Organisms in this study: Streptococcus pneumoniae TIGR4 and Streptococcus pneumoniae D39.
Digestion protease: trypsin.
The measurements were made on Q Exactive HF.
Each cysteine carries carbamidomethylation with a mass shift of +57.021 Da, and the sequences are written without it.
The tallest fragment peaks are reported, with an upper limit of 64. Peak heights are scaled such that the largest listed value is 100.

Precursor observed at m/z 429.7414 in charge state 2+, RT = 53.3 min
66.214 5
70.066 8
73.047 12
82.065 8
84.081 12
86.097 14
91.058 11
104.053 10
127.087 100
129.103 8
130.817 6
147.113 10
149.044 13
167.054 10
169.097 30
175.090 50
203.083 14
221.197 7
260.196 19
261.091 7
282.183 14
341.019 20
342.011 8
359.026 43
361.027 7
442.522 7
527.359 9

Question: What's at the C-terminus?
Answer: Lysine, written K.

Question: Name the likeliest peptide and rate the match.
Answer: AMEVPAIK (prob. 95%)

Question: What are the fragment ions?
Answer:
* 147.113 = y1
* 260.196 = y2
* 527.359 = y5
* 203.083 = b2
* 129.103 = y1-H2O
* 175.090 = a2
* 282.183 = int(PAI)
* 70.066 = immonium P
* 84.081 = immonium K-NH3
* 86.097 = immonium L/I
* 104.053 = immonium M

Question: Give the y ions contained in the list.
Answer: y1, y2 and y5.